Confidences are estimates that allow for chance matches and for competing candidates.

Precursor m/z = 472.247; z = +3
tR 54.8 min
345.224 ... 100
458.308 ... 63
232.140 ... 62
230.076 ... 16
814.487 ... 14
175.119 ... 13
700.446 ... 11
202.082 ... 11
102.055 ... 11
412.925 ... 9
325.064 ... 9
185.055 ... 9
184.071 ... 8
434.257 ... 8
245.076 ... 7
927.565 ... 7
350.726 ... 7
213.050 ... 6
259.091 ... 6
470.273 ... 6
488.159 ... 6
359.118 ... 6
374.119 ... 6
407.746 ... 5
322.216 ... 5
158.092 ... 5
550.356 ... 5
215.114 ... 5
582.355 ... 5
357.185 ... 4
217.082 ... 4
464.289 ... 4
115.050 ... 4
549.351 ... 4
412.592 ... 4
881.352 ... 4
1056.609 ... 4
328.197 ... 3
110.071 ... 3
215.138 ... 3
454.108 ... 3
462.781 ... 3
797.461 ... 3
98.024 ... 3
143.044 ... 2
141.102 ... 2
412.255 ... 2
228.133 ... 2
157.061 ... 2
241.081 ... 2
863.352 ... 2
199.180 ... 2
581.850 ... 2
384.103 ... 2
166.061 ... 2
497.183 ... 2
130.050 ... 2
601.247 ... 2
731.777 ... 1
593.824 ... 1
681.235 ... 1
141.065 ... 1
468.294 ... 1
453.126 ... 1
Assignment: NDEELNK[+114.0429]LLGR, 99%
Monoisotopic mass: 1413.7212 Da
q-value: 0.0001
Observed mass: 1413.719 Da
What each peak is:
175.119  y1 +R
232.140  y2 +G
345.224  y3 +L
458.308  y4 +L
700.446  y5 +K[+114.0429]
350.726  y5++
814.487  y6 +N
407.746  y6++
927.565  y7 +L
464.289  y7++
1056.609  y8 +E
230.076  b2 +ND
359.118  b3 +E
488.159  b4 +E
601.247  b5 +L
158.092  y1-NH3
215.114  y2-NH3
328.197  y3-NH3
797.461  y6-NH3
213.050  b2-NH3
202.082  a2
217.082  internal DE-CO
228.133  internal LN
241.081  internal EE-H2O
245.076  internal DE
259.091  internal EE
357.185  internal NK[+114.0429]
374.119  internal DEE
470.273  internal LNK[+114.0429]
102.055  imm E

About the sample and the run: Species of origin: Mus musculus. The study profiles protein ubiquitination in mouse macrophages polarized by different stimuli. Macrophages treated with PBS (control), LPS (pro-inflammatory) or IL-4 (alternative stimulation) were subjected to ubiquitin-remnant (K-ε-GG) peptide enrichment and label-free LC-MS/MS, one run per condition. Cleaved with trypsin. Instrument = Q Exactive; fragmentation = HCD.